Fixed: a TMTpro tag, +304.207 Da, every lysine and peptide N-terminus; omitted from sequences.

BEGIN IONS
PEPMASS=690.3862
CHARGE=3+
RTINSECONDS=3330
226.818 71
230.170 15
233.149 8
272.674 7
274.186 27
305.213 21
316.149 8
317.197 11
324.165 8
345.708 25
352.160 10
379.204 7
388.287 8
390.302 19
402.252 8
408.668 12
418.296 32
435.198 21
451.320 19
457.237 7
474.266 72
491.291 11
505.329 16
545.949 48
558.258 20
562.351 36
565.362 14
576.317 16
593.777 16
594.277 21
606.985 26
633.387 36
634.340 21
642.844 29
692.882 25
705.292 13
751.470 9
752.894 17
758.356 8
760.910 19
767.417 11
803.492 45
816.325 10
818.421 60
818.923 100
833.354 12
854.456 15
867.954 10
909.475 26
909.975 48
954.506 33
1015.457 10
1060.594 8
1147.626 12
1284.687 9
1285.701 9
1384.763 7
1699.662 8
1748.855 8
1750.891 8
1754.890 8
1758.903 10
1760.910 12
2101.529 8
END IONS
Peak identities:
- y1, 451.32
- y3, 565.36
- y5, 767.42
- y8^2+, 576.32
- b1, 418.30
- b2, 505.33
- b3, 562.35
- b5, 803.49
- b11^2+, 752.89
- b9-17, 1285.70
- a1, 390.30
- intact tag, 305.21
Candidate: ISGQIDRIDSDGGK
ID confidence: almost certain, 99%
Modifications: only the fixed ones | Formula: C75[13C]14H151N21[15N]4O30 | Monoisotopic mass: 2068.1410 Da | Error: -2.0 ppm | Matched intensity: 20% | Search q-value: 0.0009 | Protein: Putative exonuclease (Bd3140, Q6MIL5) | Residues: 758-771 | Order taken from the database: Q4-I5, R7-D9, S10-D11

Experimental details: The sample under study is from Bdellovibrio bacteriovorus HD100. The sample: strain: HD100 and K-12 MG1655; material: cell pellet; genotype: wild type; medium: Ca/HEPES buffer. The proteins had been digested by trypsin. Acquired on Orbitrap Fusion Lumos.